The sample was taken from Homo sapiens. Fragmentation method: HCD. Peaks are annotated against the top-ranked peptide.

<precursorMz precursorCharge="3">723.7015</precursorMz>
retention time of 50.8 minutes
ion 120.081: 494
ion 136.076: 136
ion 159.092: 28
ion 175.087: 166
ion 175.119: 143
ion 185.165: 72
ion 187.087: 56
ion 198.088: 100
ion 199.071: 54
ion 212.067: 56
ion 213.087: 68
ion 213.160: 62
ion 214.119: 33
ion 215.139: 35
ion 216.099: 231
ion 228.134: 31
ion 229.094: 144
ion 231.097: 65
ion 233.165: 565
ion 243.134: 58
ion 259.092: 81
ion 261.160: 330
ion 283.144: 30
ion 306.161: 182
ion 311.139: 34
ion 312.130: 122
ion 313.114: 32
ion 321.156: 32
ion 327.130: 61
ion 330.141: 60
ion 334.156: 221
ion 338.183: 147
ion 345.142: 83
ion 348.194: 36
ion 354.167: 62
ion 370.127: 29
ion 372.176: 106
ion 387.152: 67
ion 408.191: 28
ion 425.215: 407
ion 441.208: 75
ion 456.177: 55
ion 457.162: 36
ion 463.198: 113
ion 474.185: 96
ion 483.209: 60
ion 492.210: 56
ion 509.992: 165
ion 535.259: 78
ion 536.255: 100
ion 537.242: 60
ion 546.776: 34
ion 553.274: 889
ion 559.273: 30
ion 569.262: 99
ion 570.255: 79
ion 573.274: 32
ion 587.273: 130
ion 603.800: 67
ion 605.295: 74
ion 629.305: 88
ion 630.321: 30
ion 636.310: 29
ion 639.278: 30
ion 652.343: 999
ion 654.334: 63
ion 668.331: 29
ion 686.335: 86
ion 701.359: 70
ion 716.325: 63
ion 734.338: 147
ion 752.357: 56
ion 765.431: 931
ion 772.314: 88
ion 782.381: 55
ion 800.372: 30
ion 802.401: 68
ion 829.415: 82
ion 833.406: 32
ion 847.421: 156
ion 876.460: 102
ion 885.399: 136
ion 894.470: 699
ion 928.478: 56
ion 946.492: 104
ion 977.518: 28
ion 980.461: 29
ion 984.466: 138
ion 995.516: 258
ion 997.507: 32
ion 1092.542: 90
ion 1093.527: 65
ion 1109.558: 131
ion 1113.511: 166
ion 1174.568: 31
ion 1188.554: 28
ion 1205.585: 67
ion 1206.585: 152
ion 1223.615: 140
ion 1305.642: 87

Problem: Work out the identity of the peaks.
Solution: y5 = 652.34; y6 = 765.43; y4 = 553.27; y7 = 894.47; a2 = 233.17; immonium F = 120.08; y3 = 425.22; b2 = 261.16; y8 = 995.52; internal-SQ = 216.10; b7 = 847.42; y10-NH3 = 1206.59; y2 = 338.18; b6 = 734.34; internal-NN = 229.09; y1 = 175.12; y10 = 1223.62; immonium Y = 136.08; y9 = 1109.56; internal-NNT-H2O = 312.13; internal-EEL = 372.18; b8 = 946.49; y7-H2O = 876.46; internal-SQ-H2O = 198.09; internal-SQEE = 474.19; y9-NH3 = 1092.54; y11-NH3 = 1305.64; internal-SQE = 345.14; b7-H2O = 829.42; internal-EE = 259.09; y4-H2O = 535.26; b5 = 605.30; internal-LV-CO = 185.17; internal-TE-H2O = 213.09; internal-QEE = 387.15; y10-H2O = 1205.59; internal-TE = 231.10; b6-H2O = 716.33; internal-LV = 213.16; internal-EEL-H2O = 354.17; internal-SQE-H2O = 327.13; internal-NNT = 330.14; internal-EL = 243.13; b8-H2O = 928.48; internal-FSQE = 492.21; b3 = 348.19; internal-EL-CO = 215.14; y9-NH3^2 = 546.78; internal-VN = 214.12; y2-NH3 = 321.16; b10 = 1174.57; internal-VQ = 228.13; y3-NH3 = 408.19

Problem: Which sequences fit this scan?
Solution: {"LFSQEELVNNTELVQSYR": "99%"}

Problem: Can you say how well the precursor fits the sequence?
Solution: Error +3.6 ppm vs. calculated m/z 723.6989.

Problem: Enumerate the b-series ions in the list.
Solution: b2, b3, b5, b6, b7, b8 and b10.

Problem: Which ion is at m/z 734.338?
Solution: m/z: 734.338 | Ion: b6 | Description: the first 6 residues (LFSQEE), charge 1+